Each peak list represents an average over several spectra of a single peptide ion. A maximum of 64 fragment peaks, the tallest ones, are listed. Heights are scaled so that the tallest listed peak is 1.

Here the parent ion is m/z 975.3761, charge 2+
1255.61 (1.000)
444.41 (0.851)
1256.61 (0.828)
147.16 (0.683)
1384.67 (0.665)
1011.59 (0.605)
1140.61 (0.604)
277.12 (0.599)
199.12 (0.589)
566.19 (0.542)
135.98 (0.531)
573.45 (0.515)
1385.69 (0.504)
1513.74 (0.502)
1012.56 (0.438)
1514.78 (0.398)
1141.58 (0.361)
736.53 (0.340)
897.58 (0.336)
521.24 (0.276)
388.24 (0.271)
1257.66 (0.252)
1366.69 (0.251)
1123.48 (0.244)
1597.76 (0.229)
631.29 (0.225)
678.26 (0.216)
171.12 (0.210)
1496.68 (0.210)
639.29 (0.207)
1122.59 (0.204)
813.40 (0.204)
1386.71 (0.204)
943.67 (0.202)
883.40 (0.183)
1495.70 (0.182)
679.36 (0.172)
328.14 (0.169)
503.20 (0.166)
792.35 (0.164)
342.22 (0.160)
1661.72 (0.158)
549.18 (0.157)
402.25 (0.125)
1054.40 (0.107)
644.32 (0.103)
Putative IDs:
1. C[Carbamidomethyl]EM[Oxidation]EEDEDC[Carbamidomethyl]YEALLK (99%)
Elemental formula: C78H120N18O34S3
Monoisotopic mass: 1948.7376 Da
Residues whose order the peaks leave open: C1-M3, A12-L14
Assigned peaks: y1 147.16; y4 444.41; y5 573.45; y6 736.53; y8 1011.59; y9 1140.61; y10 1255.61; y11 1384.67; y12 1513.74; b4 566.19; b8 1054.40; y9-H2O 1122.59; y9-NH3 1123.48; y11-H2O 1366.69; y12-H2O 1495.70; y12-NH3 1496.68; b4-NH3 549.18; b5-NH3 678.26; b6-H2O 792.35; imm(Y) 135.98; y8 isotope 1012.56; y9 isotope 1141.58; y10 isotope 1256.61; y11 isotope 1385.69; y12 isotope 1514.78

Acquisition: The sample was obtained from Zea mays. Which fragmentation method? HCD. The fragment scans are low resolution (about ±0.5 m/z).